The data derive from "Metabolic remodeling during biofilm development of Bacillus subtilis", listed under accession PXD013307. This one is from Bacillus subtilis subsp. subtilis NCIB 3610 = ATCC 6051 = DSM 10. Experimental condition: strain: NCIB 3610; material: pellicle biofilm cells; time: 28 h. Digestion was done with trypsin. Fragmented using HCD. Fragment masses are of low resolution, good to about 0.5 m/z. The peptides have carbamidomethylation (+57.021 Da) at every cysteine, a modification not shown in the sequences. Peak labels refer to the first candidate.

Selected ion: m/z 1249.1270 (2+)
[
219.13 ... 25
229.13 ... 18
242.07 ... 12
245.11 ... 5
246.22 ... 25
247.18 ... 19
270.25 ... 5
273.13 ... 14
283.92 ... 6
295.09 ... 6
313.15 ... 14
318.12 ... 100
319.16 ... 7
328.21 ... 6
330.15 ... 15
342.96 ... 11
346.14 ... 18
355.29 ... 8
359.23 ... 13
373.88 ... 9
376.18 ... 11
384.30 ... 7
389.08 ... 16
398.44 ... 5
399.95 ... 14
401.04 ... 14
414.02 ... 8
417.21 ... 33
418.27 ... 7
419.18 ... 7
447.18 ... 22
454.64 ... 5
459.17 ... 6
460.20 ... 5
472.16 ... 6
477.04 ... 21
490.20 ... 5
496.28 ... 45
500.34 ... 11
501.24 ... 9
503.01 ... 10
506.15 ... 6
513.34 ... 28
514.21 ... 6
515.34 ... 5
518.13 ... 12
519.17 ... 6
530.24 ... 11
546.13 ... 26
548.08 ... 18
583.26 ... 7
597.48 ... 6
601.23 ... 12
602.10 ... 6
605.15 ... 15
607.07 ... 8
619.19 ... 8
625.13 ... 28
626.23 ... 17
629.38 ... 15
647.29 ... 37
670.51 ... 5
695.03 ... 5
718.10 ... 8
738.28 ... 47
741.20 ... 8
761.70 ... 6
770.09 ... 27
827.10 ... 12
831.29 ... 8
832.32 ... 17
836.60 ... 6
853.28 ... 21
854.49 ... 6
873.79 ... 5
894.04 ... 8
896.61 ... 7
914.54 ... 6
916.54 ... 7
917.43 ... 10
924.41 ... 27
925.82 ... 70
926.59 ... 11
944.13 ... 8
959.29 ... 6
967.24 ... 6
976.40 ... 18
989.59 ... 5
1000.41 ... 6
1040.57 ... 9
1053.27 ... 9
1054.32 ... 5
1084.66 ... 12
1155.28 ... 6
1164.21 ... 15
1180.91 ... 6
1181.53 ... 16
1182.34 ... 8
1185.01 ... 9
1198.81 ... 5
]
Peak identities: 246.22 is y2; 359.23 is y3; 496.28 is y4; 625.13 is y5; 738.28 is y6; 853.28 is y7; 924.41 is y8; 1181.53 is y10; 770.09 is y13++; 827.10 is y14++; 925.82 is y16++; 976.40 is y17++; 1164.21 is y20++; 318.12 is b3; 417.21 is b4; 546.13 is b5; 647.29 is b6; 959.29 is b9; 619.19 is a6; 418.27 is b4 M+1; 1182.34 is y10 M+1
Proposed peptides:
  AVFVETPTNPLM(ox)QEADIEHIAR, 99%
Modifications: oxidation on M12
Molecular formula: C109H173N29O36S
Calculated mass: 2496.2319 Da
Error: +3.0 ppm
Intensity explained: 43%
Bond coverage: 15 of 21
Precursor neutral mass: 2496.239 Da
Order not fixed by the main ion series: A1-V2, P7-T8, P10-M12, Q13-E14, A21-R22